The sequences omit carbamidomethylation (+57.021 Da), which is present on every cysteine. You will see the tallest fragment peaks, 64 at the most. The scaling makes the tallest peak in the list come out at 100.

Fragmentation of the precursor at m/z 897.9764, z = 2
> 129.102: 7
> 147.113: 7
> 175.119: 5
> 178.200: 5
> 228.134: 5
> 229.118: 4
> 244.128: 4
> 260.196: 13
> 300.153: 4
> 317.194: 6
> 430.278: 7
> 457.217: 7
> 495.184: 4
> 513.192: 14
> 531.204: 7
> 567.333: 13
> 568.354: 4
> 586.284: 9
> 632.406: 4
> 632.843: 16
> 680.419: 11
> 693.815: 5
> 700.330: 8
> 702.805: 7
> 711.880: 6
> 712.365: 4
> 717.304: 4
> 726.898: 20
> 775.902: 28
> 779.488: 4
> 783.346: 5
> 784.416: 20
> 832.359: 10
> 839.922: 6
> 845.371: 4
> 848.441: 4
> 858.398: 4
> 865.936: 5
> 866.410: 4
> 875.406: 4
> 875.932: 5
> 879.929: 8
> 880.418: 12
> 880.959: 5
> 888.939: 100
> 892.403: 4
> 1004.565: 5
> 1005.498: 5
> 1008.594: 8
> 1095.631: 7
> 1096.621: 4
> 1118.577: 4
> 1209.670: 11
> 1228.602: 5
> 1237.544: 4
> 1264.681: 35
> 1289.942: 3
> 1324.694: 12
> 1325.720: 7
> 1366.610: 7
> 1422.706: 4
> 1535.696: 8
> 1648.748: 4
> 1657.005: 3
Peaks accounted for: 175.119 y1 +R, 317.194 y3 +AA, 430.278 y4 +L, 567.333 y5 +H, 680.419 y6 +L, 779.488 y7 +V, 1008.594 y10 +GAT, 1095.631 y11 +S, 1209.670 y12 +N, 1324.694 y13 +D, 726.898 y14 2+ +K, 784.416 y15 2+ +D, 848.441 y16 2+ +Q, 228.134 b2 +VQ, 586.284 b5 +DKD, 700.330 b6 +N, 775.902 y15-NH3 2+, 839.922 y16-NH3 2+
ID: VQDKDNSGATVLHLAAR (near certain)
PTMs: none | Mass error: -0.1 ppm | Intensity explained: 32% | Order not shown by the fragments: G8-T10

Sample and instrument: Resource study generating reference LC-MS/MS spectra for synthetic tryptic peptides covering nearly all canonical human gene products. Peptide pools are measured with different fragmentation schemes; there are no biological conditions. Sample conditions: run type: standard. Fragmented using HCD. The peptides are synthetic standards.